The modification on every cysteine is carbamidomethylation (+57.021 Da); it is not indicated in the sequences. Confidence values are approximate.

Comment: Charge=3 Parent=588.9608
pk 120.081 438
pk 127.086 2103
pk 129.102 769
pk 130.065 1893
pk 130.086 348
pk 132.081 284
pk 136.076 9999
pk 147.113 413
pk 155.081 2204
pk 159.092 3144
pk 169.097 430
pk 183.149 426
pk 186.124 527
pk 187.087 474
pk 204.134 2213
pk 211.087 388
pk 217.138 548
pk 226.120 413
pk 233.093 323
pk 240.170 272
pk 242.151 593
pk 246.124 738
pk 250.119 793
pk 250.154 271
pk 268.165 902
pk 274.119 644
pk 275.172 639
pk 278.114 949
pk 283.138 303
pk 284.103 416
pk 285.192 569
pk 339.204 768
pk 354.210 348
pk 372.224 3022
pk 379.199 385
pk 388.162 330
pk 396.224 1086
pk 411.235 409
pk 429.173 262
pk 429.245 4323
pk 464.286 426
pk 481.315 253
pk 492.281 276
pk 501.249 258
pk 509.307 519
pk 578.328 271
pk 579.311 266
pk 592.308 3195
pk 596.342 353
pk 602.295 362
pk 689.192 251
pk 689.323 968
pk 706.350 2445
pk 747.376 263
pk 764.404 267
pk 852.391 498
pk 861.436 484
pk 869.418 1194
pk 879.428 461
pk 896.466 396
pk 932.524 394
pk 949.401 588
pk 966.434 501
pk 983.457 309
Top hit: GPLQLSWNYNYGPAGK
Posterior probability: 99%
Elemental formula: C82H117N21O23; Monoisotopic mass: 1763.8631 Da; Error: -1.4 ppm; Explained intensity: 85%; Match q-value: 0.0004; Source protein: chitinase (OLEA9_A060505, A0A8S0PUT7); Neutral mass: 1763.861 Da; Order taken from the database: G1-P2
Peak assignments: imm Y (136.076) | y5 (429.245) | y6 (592.308) | imm W (159.092) | y4 (372.224) | y7 (706.350) | y2 (204.134) | b2 (155.081) | a2 (127.086) | y8 (869.418) | b4 (396.224) | y7-NH3 (689.323) | internal-NY (278.114) | b3 (268.165) | internal-NY-CO (250.119) | y1-H2O (129.102) | internal-PLQ (339.204) | internal-SW-CO (246.124) | internal-SW (274.119) | y3 (275.172) | internal-LQ (242.151) | y2-H2O (186.124) | b5 (509.307) | y9-NH3 (966.434) | y8-NH3 (852.391) | b8-NH3 (879.428) | internal-PA (169.097) | internal-GPA (226.120) | y1 (147.113) | b8 (896.466) | b4-NH3 (379.199) | b6 (596.342) | y1-NH3 (130.086) | y4-H2O (354.210) | internal-SWN (388.162) | y9 (983.457) | internal-GPAG (283.138) | b5-NH3 (492.281) | a3 (240.170) | b3-H2O (250.154) | b6-H2O (578.328) | b7-H2O (764.404) | b6-NH3 (579.311) | internal-LSWN (501.249) | a5 (481.315)

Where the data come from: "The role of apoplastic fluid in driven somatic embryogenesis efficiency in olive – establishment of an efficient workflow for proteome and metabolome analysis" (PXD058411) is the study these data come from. The sample is from Olea europaea subsp. europaea. Sample details: strain: cultivar Galega vulgar, embryogenic line; material: conditioned culture medium (secretome). Protein digestion was performed with trypsin. The peptides were measured on Orbitrap Exploris 240.